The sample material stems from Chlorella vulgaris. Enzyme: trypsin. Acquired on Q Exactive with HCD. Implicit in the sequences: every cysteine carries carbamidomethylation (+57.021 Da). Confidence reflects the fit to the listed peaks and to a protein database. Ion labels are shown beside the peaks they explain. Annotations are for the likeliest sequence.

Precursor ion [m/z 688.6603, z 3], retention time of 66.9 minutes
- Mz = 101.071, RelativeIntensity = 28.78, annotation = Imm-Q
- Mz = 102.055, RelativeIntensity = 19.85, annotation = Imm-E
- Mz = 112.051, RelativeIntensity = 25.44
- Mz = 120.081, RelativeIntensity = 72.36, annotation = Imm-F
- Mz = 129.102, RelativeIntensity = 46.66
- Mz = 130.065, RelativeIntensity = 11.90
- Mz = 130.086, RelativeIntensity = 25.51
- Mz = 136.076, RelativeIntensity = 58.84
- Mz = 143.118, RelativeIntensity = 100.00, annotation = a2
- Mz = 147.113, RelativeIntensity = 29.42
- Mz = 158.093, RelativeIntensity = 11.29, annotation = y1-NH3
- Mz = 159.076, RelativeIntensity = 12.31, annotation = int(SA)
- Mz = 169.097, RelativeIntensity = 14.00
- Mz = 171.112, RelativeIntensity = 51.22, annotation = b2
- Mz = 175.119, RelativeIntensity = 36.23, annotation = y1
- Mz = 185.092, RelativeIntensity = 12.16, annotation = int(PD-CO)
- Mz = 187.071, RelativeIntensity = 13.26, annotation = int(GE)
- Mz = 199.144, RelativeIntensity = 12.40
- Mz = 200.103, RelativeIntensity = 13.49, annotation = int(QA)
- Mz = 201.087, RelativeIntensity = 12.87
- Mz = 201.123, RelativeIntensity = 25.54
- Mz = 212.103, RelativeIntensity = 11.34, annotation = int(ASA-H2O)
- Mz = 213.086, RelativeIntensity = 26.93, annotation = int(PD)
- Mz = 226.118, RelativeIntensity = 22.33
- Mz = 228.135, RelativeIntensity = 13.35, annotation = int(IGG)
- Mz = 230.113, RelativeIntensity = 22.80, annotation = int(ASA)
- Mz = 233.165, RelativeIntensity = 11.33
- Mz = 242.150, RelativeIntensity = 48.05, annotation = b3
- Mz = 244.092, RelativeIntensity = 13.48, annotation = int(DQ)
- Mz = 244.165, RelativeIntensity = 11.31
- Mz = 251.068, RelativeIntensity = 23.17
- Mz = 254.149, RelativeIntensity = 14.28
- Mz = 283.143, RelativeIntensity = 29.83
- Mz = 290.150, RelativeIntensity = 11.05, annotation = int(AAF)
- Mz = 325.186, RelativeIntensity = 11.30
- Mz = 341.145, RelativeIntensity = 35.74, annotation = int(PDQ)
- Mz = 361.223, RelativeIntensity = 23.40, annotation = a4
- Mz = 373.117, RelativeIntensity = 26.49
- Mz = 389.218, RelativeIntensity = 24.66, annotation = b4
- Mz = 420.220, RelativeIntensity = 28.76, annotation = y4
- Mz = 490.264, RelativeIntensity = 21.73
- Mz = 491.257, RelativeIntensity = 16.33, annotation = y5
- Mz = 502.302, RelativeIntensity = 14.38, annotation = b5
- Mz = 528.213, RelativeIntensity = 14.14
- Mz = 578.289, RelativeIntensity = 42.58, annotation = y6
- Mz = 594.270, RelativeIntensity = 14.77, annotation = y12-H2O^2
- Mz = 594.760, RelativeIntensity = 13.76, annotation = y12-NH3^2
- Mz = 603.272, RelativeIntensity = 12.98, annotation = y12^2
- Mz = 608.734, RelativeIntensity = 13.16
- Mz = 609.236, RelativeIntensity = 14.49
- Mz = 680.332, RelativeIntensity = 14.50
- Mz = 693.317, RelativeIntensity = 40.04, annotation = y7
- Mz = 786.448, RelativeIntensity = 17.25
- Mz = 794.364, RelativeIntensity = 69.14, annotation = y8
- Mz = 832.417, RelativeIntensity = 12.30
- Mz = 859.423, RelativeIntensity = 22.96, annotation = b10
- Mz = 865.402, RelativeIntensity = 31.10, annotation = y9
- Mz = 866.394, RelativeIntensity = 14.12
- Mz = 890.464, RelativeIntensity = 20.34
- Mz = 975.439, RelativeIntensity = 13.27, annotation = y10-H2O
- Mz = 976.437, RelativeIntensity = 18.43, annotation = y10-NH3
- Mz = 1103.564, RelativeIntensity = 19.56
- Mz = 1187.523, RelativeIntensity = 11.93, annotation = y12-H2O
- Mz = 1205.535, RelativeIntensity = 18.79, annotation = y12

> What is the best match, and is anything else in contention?
VAAFIGGGGEPDQATDSASASR
Match probability: 99%

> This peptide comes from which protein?
Uncharacterized protein (D9Q98_008183, A0A9D4TG56), residues 22 to 43.

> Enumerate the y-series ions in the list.
y1, y4, y5, y6, y7, y8, y9 and y12.

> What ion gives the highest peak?
Ion: a2. m/z: 143.118. Corresponds to the first 2 residues (VA), charge 1+, minus CO.